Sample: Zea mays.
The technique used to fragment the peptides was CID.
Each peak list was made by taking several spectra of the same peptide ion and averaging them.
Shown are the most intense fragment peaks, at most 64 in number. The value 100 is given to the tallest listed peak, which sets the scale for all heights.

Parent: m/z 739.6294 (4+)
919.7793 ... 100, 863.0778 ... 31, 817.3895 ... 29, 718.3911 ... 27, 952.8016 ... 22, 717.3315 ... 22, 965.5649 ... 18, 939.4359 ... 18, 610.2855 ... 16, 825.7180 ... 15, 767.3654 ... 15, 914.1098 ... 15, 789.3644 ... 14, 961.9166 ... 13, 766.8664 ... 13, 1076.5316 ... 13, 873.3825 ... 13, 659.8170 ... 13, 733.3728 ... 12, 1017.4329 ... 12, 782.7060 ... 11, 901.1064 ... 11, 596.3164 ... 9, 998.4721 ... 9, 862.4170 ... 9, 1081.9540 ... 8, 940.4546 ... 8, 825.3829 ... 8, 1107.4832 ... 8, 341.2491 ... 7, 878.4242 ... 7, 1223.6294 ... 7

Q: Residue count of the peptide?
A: 27 residues long.

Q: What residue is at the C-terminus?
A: R, that is, arginine.

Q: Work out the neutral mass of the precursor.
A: Evaluating 4 × (m/z − 1.00728) gives 2954.488 Da.

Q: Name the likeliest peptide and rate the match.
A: {"VVGILEGHGVDFVTVDVLDEEHNHGLR": "99%"}

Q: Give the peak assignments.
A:
- 596.32: y5
- 610.29: y10^2
- 659.82: y11^2
- 717.33: y12^2
- 733.37: y6
- 766.87: y13^2
- 767.37: y13^2 M+1
- 817.39: y14^2
- 862.42: y7
- 863.08: y23^3
- 919.78: y25^3
- 940.45: y16^2
- 952.80: y26^3
- 1223.63: b12

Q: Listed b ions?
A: b12.